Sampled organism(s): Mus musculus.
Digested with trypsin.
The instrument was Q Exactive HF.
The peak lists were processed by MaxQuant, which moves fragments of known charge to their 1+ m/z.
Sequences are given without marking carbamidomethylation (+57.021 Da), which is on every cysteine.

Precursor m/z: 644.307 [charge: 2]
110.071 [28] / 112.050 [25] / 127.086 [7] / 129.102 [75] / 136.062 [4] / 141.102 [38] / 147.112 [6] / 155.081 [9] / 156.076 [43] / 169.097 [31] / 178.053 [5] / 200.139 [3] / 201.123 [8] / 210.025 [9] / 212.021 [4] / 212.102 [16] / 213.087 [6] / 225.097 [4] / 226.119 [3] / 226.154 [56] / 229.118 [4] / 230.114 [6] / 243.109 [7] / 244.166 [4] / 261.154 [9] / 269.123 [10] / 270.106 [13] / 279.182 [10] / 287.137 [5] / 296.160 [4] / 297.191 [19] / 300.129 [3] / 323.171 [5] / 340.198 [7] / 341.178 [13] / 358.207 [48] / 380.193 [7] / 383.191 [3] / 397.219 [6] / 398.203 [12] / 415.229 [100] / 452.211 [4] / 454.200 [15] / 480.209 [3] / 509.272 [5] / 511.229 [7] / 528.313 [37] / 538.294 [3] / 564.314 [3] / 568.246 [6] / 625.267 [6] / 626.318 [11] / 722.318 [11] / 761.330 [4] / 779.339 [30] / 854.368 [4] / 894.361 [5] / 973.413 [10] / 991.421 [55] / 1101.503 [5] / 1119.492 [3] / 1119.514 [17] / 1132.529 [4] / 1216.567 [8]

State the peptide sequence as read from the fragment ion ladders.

Neutral precursor mass: 1286.599 Da, from m/z 644.307 at charge 2+.

y ions in order from the C-terminus, measured from water plus a proton (19.018):
y1 156.076: +137.058 = H
y2 243.109: +87.033 = S
y3 300.129: +57.020 = G
y5 454.200: +154.071 = possibly G + P (order not shown)
y6 511.229: +57.029 = G
y7 568.246: +57.017 = G
y8 625.267: +57.021 = G
y9 722.318: +97.051 = P
y10 779.339: +57.021 = G
y11 894.361: +115.022 = D
y12 991.421: +97.060 = P
y13 1119.514: +128.093 = K
y14 1216.567: +97.053 = P
Gap between the last y ion and the whole peptide (MH+): 71.04 = A

Reading from the N-terminal end, the b series starts at a proton (1.007):
b2 169.097: +168.090 = possibly A + P (order not shown)
b3 297.191: +128.094 = K
b5 509.272: +212.081 = possibly D + P (order not shown)
b? 1132.529: +623.257 = an unassigned stretch
What is left from the last b ion to MH+ less water: 137.07 = H

Combined: APKPDGPGGG(154.071 Da)GSH. These steps give only the mass of each gap.

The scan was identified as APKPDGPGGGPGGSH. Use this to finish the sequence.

The gap of 154.071 is PG, calculated 154.074.
Whole peptide: calculated 1286.600 Da, measured 1286.599.

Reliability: 99%
Explained peaks:
- 156.076: y1
- 243.109: y2
- 300.129: y3
- 454.200: y5
- 511.229: y6
- 568.246: y7
- 625.267: y8
- 722.318: y9
- 779.339: y10
- 894.361: y11
- 991.421: y12
- 1119.514: y13
- 1216.567: y14
- 169.097: b2
- 297.191: b3
- 509.272: b5
- 1132.529: b14
- 225.097: y2-H2O
- 761.330: y10-H2O
- 973.413: y12-H2O
- 1101.503: y13-H2O
- 279.182: b3-H2O
- 323.171: b7-H2O²⁺
- 380.193: b9-H2O²⁺
- 141.102: a2
- 127.086: internal GP-CO
- 155.081: internal GP
- 212.102: internal GPG
- 213.087: internal PD
- 226.154: internal PK
- 269.123: internal GPGG
- 270.106: internal PDG
- 341.178: internal KPD
- 398.203: internal KPDG
- 110.071: immonium H